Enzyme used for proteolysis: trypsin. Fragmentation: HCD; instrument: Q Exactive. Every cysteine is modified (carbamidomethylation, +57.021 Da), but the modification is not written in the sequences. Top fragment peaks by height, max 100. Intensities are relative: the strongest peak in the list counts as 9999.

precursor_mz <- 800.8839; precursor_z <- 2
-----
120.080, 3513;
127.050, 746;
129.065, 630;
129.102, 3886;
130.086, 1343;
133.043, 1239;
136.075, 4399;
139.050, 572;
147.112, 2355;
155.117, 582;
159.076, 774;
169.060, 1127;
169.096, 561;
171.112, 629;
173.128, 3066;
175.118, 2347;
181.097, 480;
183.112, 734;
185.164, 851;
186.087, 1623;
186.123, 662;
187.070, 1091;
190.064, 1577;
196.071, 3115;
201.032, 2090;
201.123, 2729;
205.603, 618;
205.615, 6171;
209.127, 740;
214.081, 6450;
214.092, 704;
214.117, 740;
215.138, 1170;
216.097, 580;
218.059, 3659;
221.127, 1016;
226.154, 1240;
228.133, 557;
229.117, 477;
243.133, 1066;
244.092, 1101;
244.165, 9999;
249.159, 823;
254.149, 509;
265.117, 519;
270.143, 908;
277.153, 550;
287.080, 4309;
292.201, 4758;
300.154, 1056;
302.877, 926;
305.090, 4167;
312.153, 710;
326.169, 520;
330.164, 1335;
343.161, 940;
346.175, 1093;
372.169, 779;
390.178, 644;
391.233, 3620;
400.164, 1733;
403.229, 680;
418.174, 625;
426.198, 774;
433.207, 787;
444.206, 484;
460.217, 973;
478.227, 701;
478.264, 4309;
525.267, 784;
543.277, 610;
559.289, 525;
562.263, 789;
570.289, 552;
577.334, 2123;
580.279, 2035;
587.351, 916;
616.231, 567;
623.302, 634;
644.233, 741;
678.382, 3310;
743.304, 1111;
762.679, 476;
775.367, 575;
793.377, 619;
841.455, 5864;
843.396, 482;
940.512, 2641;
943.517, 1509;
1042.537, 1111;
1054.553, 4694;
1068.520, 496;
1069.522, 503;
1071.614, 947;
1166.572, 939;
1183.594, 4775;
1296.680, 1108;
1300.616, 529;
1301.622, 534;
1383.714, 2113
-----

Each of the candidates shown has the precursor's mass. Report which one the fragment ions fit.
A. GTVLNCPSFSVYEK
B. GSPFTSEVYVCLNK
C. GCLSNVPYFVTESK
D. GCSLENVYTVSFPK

Candidate D. In terms of matched b and y ions, the counts are 2 for A, 1 for B, 5 for C and 14 for D.

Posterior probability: 0.99
Ions assigned: y1 (147.112); y2 (244.165); y3 (391.233); y4 (478.264); y5 (577.334); y6 (678.382); y8 (940.512); y9 (1054.553); y10 (1183.594); y11 (1296.680); y12 (1383.714); b2 (218.059); b3 (305.090); b4 (418.174); y1-H2O (129.102); y1-NH3 (130.086); y2-H2O (226.154); y10-NH3 (1166.572); b3-H2O (287.080); b4-H2O (400.164); b6-NH3 (644.233); b7-NH3 (743.304); a2 (190.064); a4 (390.178); int(SL-CO) (173.128); int(SL-H2O) (183.112); int(NV-CO) (186.123); int(SL) (201.123); int(NV) (214.117); int(LE-CO) (215.138); int(EN-CO) (216.097); int(LE) (243.133); int(EN) (244.092); int(YT) (265.117); int(SLE-H2O) (312.153); int(SLE) (330.164); int(ENV) (343.161); int(SLEN) (444.206); int(NVYT) (478.227); Imm-F (120.080); Imm-C(cam) (133.043); Imm-Y (136.075)